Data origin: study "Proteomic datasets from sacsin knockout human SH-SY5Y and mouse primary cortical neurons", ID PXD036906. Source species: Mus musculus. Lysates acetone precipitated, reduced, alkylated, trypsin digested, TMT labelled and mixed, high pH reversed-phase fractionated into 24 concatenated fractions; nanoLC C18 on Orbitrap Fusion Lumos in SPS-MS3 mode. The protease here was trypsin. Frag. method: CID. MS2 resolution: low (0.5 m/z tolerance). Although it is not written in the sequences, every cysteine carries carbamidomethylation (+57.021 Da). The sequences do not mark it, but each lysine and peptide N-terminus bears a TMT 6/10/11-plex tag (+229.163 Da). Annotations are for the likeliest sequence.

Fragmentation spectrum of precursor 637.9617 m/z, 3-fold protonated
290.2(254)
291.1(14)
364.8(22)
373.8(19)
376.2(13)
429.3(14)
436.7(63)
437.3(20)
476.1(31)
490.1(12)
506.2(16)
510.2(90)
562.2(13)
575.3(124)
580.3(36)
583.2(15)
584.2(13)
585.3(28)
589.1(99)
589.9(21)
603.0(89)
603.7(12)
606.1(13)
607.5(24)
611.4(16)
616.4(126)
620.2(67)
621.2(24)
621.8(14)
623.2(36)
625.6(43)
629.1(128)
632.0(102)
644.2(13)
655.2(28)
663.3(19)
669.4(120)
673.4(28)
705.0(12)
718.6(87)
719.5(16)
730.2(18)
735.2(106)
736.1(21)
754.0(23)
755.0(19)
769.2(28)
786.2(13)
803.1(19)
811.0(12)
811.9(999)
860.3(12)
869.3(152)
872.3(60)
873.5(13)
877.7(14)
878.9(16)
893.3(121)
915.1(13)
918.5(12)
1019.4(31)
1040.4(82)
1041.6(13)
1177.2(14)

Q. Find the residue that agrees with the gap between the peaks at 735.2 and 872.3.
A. The interval measures 137.1 and matches histidine (H), residue mass 137.1.

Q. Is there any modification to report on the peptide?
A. None to report.

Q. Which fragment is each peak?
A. {"290.2": "y2", "436.7": "y7++", "476.1": "y4", "510.2": "y8++", "575.3": "y5", "580.3": "b9-H2O++", "589.1": "b9++", "616.4": "y10-H2O++", "632.0": "precursor-H2O+++", "669.4": "b10++", "718.6": "b11++", "735.2": "y6", "736.1": "y6 isotope", "811.9": "b13++", "869.3": "b14++", "872.3": "y7", "873.5": "y7 isotope", "893.3": "b7", "1019.4": "y8", "1040.4": "b8", "1041.6": "b8 isotope"}

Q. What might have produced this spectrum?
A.
1. SSASTTEFHCVADDR	99%

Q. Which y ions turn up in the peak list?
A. y2, y4, y5, y6, y7 and y8.